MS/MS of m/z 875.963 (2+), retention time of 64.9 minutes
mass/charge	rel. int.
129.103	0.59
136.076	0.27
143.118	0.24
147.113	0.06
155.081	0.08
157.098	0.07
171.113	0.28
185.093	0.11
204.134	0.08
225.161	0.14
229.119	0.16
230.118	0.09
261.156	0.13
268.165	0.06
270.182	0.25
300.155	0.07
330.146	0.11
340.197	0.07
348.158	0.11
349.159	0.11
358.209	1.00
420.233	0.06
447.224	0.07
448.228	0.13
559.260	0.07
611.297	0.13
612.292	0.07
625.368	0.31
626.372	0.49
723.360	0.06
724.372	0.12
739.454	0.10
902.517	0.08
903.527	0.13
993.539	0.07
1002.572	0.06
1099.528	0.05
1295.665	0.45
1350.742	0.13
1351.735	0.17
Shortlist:
1. DALK(fo)PVFNNLYDSVK (prob. 20%)
2. (fo)-DALKPVFNNLYDSVK (prob. 15%)
Precursor neutral mass: 1749.911 Da
Matched peaks (top candidate):
129.103  y1-H2O
1295.665  y11
136.076  Imm-Y
611.297  y5
300.155  b3
147.113  y1
1099.528  y9

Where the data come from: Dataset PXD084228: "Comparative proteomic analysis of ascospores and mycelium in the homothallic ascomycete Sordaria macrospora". Organism: Sordaria macrospora. Experimental condition: genotype: wild type; medium: SWG medium. Digestion: trypsin. Run on Q Exactive HF, fragmented with HCD.